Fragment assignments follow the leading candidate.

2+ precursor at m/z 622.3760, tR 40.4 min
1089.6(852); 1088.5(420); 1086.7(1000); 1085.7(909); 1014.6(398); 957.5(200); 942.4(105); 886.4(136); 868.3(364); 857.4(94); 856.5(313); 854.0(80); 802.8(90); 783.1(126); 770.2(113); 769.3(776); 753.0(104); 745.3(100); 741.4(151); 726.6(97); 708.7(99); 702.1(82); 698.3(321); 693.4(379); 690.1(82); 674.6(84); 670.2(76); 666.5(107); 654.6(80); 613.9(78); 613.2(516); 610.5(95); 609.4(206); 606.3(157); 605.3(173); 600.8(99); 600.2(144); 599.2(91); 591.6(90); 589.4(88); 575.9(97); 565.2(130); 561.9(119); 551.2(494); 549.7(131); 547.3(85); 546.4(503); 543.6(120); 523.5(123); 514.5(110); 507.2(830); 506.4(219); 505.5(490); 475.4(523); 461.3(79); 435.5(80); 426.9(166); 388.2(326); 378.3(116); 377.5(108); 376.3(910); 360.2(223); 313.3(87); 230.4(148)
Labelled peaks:
mz,ion
376.3,y_1 +K[TMT6plex]
475.4,y_2 +V
546.4,y_3 +A
693.4,y_4 +F
856.5,y_5 +Y
957.5,y_6 +T
388.2,b_2 +[TMT6plex]-GT
551.2,b_3 +Y
698.3,b_4 +F
769.3,b_5 +A
868.3,b_6 +V
360.2,a_2
670.2,a_4
741.4,a_5
613.2,precursor-H2O(2+)
377.5,y_1 13C
547.3,y_3 13C
770.2,b_5 13C
857.4,y_5 13C
Top hit: [TMT6plex]-GTYFAVK[TMT6plex]
Match probability: 99%
Molecular formula: C54[13C]8H96N10[15N]2O14; Matched intensity: 41%; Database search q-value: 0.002; Protein match: Protein mono-ADP-ribosyltransferase PARP14 (Parp14, Q2EMV9); Location: 1728-1734; Species: Mus musculus; Neutral mass: 1242.737 Da; Residues whose order the peaks leave open: none

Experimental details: Species in the dataset: Homo sapiens and Mus musculus. Conditions of this sample: material: sorted blood reticulocytes; method: TMT multiplexed, SPS-MS3 with FAIMS; fraction: BPRP fraction 03. Digested with trypsin. Spectra were acquired by CID fragmentation. Expect fragment mass errors of up to 0.5 m/z.